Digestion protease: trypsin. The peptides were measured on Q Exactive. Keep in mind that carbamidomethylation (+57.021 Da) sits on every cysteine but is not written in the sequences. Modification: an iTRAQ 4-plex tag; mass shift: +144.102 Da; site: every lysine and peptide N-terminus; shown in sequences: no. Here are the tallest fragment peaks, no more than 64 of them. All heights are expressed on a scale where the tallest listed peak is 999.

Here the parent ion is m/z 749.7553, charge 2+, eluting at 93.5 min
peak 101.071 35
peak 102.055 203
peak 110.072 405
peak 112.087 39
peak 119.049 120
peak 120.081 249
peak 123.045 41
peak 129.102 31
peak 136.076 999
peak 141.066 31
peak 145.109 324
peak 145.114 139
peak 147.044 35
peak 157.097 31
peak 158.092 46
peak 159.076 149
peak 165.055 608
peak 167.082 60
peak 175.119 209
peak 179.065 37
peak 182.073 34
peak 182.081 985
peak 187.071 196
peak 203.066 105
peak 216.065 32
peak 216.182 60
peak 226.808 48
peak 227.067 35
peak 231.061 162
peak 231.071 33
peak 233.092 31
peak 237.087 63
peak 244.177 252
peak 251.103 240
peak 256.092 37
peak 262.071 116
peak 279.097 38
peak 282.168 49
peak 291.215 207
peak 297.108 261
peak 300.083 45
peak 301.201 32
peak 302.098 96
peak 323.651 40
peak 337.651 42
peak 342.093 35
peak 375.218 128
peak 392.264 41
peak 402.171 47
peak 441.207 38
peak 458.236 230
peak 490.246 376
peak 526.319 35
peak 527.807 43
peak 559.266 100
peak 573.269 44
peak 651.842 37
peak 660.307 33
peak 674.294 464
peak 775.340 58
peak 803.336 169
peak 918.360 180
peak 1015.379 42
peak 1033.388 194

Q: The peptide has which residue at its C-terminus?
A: Tyrosine (Y)

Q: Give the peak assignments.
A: 182.08 [y1 +Y]; 297.11 [y2 +D]; 244.18 [b1 +V]; 375.22 [b2 +M]; 490.25 [b3 +D]; 279.10 [y2-H2O]; 559.27 [b4-H3PO4]; 674.29 [b5-H3PO4]; 803.34 [b6-H3PO4]; 918.36 [b7-H3PO4]; 1033.39 [b8-H3PO4]; 216.18 [a1]; 159.08 [internal DA-CO]; 187.07 [internal DA]; 203.07 [internal DD-CO]; 231.06 [internal DD]; 302.10 [internal DDA]; 102.06 [imm. E]; 136.08 [imm. Y]; 145.11 [tag ion]

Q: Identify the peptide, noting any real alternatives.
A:
1. VMDS[Phospho]DEDDADY (0.99)

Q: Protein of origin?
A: Programmed cell death protein 5 (Pdcd5, P56812), residues 116 to 126.

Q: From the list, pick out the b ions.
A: b1, b2 and b3.

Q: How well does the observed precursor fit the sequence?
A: Using the theoretical m/z of 749.7561, one obtains an error of -1.1 ppm.

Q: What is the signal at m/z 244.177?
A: It is b1 at m/z 244.177: the first residue (V), charge 1+.